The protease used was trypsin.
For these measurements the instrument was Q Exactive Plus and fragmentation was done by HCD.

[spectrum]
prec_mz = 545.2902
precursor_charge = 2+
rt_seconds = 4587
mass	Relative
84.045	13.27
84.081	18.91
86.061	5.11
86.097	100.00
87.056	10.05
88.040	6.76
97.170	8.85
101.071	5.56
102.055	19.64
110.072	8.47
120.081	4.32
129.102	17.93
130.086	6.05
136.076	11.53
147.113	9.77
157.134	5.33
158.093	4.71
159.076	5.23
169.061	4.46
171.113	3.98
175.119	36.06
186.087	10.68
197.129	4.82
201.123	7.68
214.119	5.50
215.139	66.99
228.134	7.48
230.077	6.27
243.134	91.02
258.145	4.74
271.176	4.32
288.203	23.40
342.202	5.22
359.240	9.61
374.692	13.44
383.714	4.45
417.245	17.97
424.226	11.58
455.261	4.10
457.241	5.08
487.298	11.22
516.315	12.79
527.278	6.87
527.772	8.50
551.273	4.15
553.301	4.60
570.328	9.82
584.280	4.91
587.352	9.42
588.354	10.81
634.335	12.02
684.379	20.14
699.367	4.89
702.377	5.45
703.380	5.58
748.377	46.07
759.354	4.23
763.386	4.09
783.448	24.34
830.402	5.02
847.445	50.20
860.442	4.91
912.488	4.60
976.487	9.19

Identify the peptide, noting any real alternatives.
LEVNM[+15.9949]QALR, 99%

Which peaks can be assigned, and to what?
84.045 (immonium E-H2O); 86.097 (immonium L/I); 87.056 (immonium N); 101.071 (immonium Q); 102.055 (immonium E); 158.093 (y1-NH3); 175.119 (y1); 214.119 (int VN); 215.139 (a2); 243.134 (b2); 271.176 (y2-NH3); 288.203 (y2); 342.202 (b3); 359.240 (y3); 374.692 (y6²⁺); 424.226 (y7²⁺); 487.298 (y4); 634.335 (y5); 684.379 (y6-CH4SO); 748.377 (y6); 783.448 (y7-CH4SO); 847.445 (y7); 912.488 (y8-CH4SO); 976.487 (y8)
Looks chimeric with: KAEQLENDDAVEIR [z=3] - 417.245 (y3); 457.241 (b4); 516.315 (y4); 570.328 (b5); 587.352 (y5); 699.367 (b6); 702.377 (y6)